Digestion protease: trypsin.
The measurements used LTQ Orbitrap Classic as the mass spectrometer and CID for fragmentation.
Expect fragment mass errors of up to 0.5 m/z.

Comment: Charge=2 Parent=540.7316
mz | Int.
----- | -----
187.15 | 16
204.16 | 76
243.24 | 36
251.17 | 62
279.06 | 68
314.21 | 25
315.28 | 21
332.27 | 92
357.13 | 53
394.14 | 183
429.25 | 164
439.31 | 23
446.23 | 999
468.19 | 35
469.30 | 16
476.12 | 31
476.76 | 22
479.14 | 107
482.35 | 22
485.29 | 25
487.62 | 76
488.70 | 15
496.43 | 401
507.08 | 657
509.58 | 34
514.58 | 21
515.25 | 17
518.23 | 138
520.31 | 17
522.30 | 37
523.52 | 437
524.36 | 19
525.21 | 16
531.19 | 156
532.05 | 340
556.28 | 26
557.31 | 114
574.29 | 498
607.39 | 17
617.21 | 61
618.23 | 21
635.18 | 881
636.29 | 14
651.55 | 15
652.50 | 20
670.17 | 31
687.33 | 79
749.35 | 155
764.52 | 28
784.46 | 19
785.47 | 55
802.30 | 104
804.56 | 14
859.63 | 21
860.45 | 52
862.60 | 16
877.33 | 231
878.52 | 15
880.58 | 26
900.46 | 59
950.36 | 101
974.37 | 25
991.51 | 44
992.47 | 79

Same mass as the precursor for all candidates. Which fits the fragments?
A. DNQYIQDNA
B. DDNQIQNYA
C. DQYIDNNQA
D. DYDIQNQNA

D - DYDIQNQNA.

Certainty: 99%
Explained peaks: [(204.16, "y_2"), (251.17, "a_2"), (279.06, "b_2"), (314.21, "y_3-H2O"), (332.27, "y_3"), (394.14, "b_3"), (429.25, "y_4-NH3"), (446.23, "y_4"), (479.14, "a_4"), (507.08, "b_4"), (532.05, "precursor-H2O^2"), (556.28, "y_5-H2O"), (557.31, "y_5-NH3"), (574.29, "y_5"), (617.21, "b_5-H2O"), (635.18, "b_5"), (636.29, "b_5 iso1"), (687.33, "y_6"), (749.35, "b_6"), (802.30, "y_7"), (860.45, "b_7-NH3"), (877.33, "b_7"), (878.52, "b_7 iso1"), (974.37, "b_8-NH3"), (991.51, "b_8")]